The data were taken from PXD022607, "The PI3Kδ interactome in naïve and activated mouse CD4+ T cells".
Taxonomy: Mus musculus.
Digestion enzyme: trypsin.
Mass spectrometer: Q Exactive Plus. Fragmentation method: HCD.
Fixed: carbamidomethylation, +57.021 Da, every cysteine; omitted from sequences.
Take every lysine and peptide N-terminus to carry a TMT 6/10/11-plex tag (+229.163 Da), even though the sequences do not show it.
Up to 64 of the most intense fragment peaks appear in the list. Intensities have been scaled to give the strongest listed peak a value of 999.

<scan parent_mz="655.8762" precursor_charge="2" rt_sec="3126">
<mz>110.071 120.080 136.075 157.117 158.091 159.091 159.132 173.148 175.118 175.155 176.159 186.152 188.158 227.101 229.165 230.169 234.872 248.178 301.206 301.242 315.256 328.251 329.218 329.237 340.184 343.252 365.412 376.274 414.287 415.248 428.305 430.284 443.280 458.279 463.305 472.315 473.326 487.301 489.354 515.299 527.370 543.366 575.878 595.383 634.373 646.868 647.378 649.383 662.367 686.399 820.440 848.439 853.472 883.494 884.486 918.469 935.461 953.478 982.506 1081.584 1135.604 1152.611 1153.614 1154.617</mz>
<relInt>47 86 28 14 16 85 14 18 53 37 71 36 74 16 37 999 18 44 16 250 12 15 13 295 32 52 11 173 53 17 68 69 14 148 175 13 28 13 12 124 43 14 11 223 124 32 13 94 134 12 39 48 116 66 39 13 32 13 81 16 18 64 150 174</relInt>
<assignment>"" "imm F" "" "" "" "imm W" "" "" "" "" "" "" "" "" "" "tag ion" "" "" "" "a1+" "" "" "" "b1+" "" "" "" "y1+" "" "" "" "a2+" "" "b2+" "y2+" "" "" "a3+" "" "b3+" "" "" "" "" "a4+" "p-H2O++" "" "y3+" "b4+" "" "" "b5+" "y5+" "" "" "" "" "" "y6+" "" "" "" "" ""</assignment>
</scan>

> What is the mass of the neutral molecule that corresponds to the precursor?
1309.738 Da [(m/z − 1.00728) × 2].

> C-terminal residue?
That is lysine (K).

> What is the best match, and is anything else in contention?
1. VEGFWSK - 0.99

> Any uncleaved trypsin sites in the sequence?
There are none.

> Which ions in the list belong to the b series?
b1, b2, b3, b4 and b5.

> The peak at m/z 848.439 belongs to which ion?
Identity of m/z 848.439: b5+ - the first 5 residues (VEGFW), charge 1+.

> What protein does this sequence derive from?
Activity-dependent neuroprotector homeobox protein (Adnp, Q9Z103), residues 1042 to 1048.